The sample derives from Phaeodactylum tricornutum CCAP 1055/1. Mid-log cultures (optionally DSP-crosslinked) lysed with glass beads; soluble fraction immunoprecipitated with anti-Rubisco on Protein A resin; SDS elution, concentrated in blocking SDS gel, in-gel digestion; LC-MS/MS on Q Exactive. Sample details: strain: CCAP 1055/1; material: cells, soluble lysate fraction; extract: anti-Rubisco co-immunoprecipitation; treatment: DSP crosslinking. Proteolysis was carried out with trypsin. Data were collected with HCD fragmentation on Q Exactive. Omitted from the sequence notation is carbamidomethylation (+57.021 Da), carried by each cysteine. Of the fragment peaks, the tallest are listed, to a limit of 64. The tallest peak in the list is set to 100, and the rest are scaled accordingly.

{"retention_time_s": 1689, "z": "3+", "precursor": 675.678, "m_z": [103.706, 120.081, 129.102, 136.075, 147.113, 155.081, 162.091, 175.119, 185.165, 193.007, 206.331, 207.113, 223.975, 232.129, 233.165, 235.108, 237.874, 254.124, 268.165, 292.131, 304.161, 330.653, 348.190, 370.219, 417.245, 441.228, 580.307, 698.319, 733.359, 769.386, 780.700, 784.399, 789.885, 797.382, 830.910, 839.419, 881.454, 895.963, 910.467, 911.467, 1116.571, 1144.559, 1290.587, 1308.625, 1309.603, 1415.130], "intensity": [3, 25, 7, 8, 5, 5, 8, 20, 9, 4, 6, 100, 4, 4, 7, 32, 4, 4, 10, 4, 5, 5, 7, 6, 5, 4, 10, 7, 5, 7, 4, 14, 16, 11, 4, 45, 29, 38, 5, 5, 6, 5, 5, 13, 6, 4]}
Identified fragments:
y1+ 175.119
y2+ 304.161
y3+ 417.245
y4+ 580.307
y6+ 784.399
y7+ 881.454
y7++ 441.228
y11+ 1308.625
y13++ 789.885
y14++ 839.419
y15++ 895.963
b2+ 235.108
b3+ 348.190
b10+ 1144.559
y14-NH3++ 830.910
a2+ 207.113
a10+ 1116.571
int. PG 155.081
int. VNR 370.219
Imm-F 120.081
Imm-Y 136.075
Sequence: SFIVNRPSNEPGFYLER (firm)
Modified residues: none | Calculated monoisotopic mass: 2024.0116 Da | Matched intensity: 73% | Backbone bonds with an ion: 10 of 16 | Observed mass: 2024.012 Da | Termini: one end was not made by the enzyme | Order not fixed by the main ion series: S1-F2, N5-R6, P7-E10, G12-F13